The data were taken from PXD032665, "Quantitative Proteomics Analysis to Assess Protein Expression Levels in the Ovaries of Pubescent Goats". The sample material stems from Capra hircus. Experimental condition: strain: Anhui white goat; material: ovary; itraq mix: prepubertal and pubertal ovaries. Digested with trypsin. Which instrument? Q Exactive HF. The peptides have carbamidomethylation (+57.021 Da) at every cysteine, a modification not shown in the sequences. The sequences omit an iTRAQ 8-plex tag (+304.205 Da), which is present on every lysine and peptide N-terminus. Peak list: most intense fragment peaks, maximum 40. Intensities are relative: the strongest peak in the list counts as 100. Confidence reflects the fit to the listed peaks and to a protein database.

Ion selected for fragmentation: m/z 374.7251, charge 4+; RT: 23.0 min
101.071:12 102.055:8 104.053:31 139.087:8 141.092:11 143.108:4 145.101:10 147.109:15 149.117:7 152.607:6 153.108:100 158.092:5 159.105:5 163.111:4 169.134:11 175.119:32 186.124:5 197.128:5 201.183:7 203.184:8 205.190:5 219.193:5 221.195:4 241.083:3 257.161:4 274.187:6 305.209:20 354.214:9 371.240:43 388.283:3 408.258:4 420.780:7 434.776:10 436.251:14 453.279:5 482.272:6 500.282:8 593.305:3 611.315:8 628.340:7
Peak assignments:
101.071 → immonium Q
102.055 → immonium E
104.053 → immonium M
158.092 → y1-NH3
169.134 → internal PV-CO
175.119 → y1
186.124 → y3++
197.128 → internal PV
257.161 → y2-NH3
274.187 → y2
354.214 → y6+++
371.240 → y3
408.258 → a1
434.776 → b2++
436.251 → b1
482.272 → y4-H2O
500.282 → y4
611.315 → y5-NH3
628.340 → y5
Candidate: MKQEPVR
Match probability: 0.99
Modifications: only the fixed ones
Chemical formula: C51[13C]14H114N18[15N]2O17S
Calculated mass: 1494.8802 Da
Intensity explained: 49%
Order taken from the database: none